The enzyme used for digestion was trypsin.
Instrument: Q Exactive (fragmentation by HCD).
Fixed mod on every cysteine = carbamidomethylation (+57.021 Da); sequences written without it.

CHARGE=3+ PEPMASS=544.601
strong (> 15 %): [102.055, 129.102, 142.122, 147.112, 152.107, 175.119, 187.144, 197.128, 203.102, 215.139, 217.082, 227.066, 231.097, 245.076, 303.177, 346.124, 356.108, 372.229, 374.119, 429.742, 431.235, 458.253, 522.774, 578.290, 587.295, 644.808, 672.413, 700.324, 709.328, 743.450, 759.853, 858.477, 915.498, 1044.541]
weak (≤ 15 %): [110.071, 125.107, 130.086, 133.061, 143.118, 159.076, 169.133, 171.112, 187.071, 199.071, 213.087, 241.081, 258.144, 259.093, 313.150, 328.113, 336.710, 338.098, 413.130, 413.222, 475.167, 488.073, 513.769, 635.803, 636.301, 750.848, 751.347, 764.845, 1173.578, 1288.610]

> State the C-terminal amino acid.
Arginine, R.

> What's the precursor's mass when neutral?
That works out to 1630.781 Da: (m/z − 1.00728) × 3.

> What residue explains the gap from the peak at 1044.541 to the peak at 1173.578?
A gap of 129.037 fits glutamate (E), residue mass 129.043.

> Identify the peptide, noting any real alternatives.
LTEDEEGN[Deamidated]AKLQQR
Chance of being right: 99%

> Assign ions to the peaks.
imm. E at 102.06; int. EG-CO at 159.08; y1 at 175.12; int. EG at 187.07; a2 at 187.14; b2-H2O at 197.13; int. TE-CO at 203.10; int. TE-H2O at 213.09; b2 at 215.14; int. ED-CO at 217.08; int. ED-H2O at 227.07; int. TE at 231.10; int. EE-H2O at 241.08; int. ED at 245.08; int. EE at 259.09; y2 at 303.18; int. TED-H2O at 328.11; y5 2+ at 336.71; int. TED at 346.12; int. EDE-H2O at 356.11; y6 2+ at 372.23; int. EDE at 374.12; y3-H2O at 413.22; y7 2+ at 429.74; y3 at 431.24; y8 2+ at 458.25; int. TEDE at 475.17; y9-H2O 2+ at 513.77; y9 2+ at 522.77; y10-H2O 2+ at 578.29; y10 2+ at 587.30; y11-H2O 2+ at 635.80; y11-NH3 2+ at 636.30; y11 2+ at 644.81; y5 at 672.41; y12-H2O 2+ at 700.32; y12 2+ at 709.33; y6 at 743.45; y13-H2O 2+ at 750.85; y13-NH3 2+ at 751.35; y13 2+ at 759.85; y7 at 858.48; y8 at 915.50; y9 at 1044.54; y10 at 1173.58; y11 at 1288.61

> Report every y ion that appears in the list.
y1, y2, y3, y5, y6, y7, y8, y9, y10, y11, y12 and y13.

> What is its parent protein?
Pyruvate dehydrogenase protein X component, mitochondrial (PDHX, O00330), residues 451 to 464.

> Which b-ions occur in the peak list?
b2.